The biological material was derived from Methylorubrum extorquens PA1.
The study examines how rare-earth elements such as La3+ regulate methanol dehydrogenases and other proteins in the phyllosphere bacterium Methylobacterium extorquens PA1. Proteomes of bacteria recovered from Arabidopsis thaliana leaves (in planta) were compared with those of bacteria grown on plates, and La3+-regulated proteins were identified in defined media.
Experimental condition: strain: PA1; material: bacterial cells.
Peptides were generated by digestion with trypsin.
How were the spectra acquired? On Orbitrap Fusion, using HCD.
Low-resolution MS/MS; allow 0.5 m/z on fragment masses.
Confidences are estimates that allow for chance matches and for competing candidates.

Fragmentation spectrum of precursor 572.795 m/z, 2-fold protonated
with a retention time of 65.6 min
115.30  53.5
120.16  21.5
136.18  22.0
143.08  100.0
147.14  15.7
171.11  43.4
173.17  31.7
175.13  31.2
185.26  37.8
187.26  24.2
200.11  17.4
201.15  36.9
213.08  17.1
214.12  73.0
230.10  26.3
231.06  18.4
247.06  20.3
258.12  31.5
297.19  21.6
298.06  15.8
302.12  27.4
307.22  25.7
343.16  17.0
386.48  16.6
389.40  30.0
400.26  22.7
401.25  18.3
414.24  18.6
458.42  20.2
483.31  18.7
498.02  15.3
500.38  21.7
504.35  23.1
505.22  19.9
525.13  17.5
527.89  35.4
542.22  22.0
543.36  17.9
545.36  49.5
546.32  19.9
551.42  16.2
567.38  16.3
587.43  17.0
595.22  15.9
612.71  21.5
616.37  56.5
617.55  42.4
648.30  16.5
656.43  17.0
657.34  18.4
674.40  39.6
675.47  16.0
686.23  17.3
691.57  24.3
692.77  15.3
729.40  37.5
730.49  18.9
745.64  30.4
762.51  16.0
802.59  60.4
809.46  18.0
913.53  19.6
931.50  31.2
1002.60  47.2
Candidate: [Carbamyl]-VAEGAGIDLEK
Match confidence: strong
Calculated monoisotopic mass: 1143.5772 Da
Intensity explained: 34%
Bonds covered: 8 of 10
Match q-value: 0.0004
Source protein: Catalase (katA, A0A1S1NVM4)
Position in protein: 485-495
Taxon: Methylorubrum extorquens
Neutral mass: 1143.575 Da
Fragment ions: 115.30 a1, 143.08 b1, 147.14 y1, 214.12 b2, 343.16 b3, 389.40 y3, 400.26 b4, 504.35 y4, 656.43 y6-H2O, 674.40 y6, 675.47 y6 iso1, 745.64 y7, 802.59 y8, 913.53 y9-H2O, 931.50 y9, 1002.60 y10